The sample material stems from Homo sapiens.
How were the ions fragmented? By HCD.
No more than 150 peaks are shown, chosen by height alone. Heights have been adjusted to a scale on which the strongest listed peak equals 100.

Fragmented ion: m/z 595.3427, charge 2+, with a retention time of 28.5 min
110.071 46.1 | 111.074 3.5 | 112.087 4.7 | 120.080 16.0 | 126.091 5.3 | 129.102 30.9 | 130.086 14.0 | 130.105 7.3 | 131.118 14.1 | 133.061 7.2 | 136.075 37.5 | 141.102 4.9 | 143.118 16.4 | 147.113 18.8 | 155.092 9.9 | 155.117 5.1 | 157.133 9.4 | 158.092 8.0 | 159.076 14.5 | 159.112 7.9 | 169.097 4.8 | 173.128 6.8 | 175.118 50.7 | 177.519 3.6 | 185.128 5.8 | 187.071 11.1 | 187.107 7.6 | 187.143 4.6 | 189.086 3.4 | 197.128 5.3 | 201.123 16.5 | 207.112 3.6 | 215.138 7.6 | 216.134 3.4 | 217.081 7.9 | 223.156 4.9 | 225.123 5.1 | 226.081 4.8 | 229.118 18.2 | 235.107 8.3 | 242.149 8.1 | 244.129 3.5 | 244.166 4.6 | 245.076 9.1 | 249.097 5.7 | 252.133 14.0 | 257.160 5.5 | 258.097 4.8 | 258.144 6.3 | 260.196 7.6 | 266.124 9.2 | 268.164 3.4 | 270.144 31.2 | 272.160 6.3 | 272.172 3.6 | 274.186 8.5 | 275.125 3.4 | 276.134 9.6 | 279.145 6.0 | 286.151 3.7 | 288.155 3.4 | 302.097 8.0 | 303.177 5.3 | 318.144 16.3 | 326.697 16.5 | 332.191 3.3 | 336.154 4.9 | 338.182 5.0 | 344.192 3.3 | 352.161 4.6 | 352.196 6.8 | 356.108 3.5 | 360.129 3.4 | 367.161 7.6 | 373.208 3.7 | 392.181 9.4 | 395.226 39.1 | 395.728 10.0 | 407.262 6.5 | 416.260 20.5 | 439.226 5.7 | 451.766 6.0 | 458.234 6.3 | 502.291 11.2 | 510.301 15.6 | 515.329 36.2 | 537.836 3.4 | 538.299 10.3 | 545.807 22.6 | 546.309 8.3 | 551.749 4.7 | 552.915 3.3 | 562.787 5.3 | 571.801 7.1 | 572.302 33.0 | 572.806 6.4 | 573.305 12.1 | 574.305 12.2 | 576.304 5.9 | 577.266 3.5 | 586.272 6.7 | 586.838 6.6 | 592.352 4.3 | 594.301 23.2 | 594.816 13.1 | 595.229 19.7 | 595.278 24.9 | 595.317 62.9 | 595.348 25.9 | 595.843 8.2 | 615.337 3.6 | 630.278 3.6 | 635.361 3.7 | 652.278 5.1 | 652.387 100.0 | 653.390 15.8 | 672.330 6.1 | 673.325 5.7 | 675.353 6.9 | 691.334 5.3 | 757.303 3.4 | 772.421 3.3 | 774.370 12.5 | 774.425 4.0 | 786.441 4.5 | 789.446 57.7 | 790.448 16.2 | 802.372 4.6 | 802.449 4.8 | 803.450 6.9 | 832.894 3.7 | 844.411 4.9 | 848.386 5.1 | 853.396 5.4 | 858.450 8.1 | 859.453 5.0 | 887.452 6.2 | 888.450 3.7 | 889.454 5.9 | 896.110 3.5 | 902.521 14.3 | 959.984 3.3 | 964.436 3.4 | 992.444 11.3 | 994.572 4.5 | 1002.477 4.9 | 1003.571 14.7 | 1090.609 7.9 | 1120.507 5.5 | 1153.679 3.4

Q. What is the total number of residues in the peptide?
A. Residue count: 10.

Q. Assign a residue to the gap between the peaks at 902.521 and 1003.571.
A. The spacing comes out at 101.050. That corresponds to threonine (T), residue mass 101.048.

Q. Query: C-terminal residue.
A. R, that is, arginine.

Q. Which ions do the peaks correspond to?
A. 175.12 [y1], 303.18 [y2], 416.26 [y3], 515.33 [y4], 652.39 [y5], 326.70 [y5^2], 789.45 [y6], 395.23 [y6^2], 902.52 [y7], 451.77 [y7^2], 1003.57 [y8], 502.29 [y8^2], 1090.61 [y9], 545.81 [y9^2], 187.11 [b2], 288.16 [b3], 538.30 [b5], 675.35 [b6], 338.18 [b6^2], 774.43 [b7], 158.09 [y1-NH3], 286.15 [y2-NH3], 635.36 [y5-NH3], 772.42 [y6-NH3], 169.10 [b2-H2O], 270.14 [b3-H2O], 159.11 [a2], 510.30 [a5], 187.14 [internal TL-CO], 189.09 [internal ST], 197.13 [internal TL-H2O], 215.14 [internal TL], 242.15 [internal LQ], 275.13 [internal HH], 352.20 [internal TLH], 439.23 [internal STLH], 110.07 [immonium H], 112.09 [immonium R-NH3], 111.07 [immonium H 13C], 395.73 [y6^2 13C], 546.31 [y9^2 13C], 653.39 [y5 13C], 790.45 [y6 13C]

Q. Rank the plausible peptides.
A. VSTLHHVLQR
Match confidence: firm

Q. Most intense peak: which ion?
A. Peak m/z 652.387 -> y5: the last 5 residues (HVLQR), charge 1+.

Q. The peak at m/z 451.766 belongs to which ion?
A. mz=451.766; ion=y7^2; description=the last 7 residues (LHHVLQR), charge 2+